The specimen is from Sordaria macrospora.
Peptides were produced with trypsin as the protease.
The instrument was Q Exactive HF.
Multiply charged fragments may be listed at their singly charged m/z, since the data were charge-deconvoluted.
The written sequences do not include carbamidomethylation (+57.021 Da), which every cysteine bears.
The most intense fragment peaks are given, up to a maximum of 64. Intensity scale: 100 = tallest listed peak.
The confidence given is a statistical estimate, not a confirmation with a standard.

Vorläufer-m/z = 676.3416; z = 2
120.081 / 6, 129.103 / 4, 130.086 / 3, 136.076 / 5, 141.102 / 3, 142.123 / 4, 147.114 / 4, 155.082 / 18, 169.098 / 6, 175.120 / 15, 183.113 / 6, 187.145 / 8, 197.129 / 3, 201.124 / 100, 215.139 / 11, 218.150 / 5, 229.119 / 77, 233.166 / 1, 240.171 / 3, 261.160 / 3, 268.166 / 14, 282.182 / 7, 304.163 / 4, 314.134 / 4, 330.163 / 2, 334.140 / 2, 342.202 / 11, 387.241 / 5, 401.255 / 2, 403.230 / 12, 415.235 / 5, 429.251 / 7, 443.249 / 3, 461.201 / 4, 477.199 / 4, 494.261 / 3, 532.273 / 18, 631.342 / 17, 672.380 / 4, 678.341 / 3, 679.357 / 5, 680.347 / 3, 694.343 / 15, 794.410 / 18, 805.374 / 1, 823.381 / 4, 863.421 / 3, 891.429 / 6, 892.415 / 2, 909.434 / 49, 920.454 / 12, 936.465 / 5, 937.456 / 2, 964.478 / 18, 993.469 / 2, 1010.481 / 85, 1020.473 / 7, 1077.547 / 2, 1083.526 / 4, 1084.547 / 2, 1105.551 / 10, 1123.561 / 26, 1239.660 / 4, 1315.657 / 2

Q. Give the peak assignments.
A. y1 175.120, y2 304.163, y3 403.230, y4 532.273, y5 631.342, y6 794.410, y7 909.434, y8 1010.481, y9 1123.561, b2 229.119, b3 342.202, b4 443.249, y7-H2O 891.429, y7-NH3 892.415, y9-H2O 1105.551, a2 201.124, int LT-CO 187.145, int LT-H2O 197.129, int LT 215.139, Imm-Y 136.076

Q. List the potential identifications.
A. DLLTS[Formyl]YVEVER - 90%

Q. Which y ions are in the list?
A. y1, y2, y3, y4, y5, y6, y7, y8 and y9.

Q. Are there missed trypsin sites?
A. Zero.